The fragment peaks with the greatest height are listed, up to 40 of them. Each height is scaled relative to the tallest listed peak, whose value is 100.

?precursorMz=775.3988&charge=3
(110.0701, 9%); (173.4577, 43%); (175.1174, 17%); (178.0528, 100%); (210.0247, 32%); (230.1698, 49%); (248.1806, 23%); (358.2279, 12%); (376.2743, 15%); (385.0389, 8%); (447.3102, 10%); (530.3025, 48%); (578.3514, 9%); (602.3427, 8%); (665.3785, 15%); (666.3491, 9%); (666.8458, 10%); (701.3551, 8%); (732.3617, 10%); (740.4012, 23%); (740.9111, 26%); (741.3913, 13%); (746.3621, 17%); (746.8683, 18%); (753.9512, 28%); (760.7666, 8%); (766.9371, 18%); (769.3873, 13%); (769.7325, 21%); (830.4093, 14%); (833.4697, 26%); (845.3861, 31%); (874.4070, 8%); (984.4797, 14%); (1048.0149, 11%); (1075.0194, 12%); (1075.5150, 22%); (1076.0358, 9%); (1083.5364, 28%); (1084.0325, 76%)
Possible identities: {"(tmt)-QEENDK(tmt)EC(cam)PASMAK(tmt)": "99%"}
Modified residues: a TMT 6/10/11-plex tag on the N-terminus, a TMT 6/10/11-plex tag on K6, carbamidomethylation on C8 and a TMT 6/10/11-plex tag on K14 | Monoisotopic mass: 2323.1757 Da | Precursor error: -0.5 ppm | Intensity explained: 33% | Bond coverage: 8 of 13 | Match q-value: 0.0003 | Residues whose order the peaks leave open: E2-D5, K6-E7, P9-A10
Annotation: 230.17 -> intact tag | 845.39 -> b5 | 833.47 -> y6 | 740.40 -> y9²⁺ | 769.73 -> precursor-NH3³⁺ | 746.87 -> b8²⁺ isotope | 746.36 -> b8²⁺ | 665.38 -> y4 | 376.27 -> y1 | 830.41 -> b10²⁺ | 769.39 -> precursor-H2O³⁺ | 358.23 -> b1 | 447.31 -> y2 | 666.85 -> b7²⁺ isotope | 578.35 -> y3 | 666.35 -> b7²⁺

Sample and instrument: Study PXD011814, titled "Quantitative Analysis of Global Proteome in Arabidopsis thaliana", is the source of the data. The sample analysed here came from Arabidopsis thaliana. Experimental condition: material: seedling. Protease: trypsin. Mass spectrometer: Q Exactive. Fragmentation method: HCD.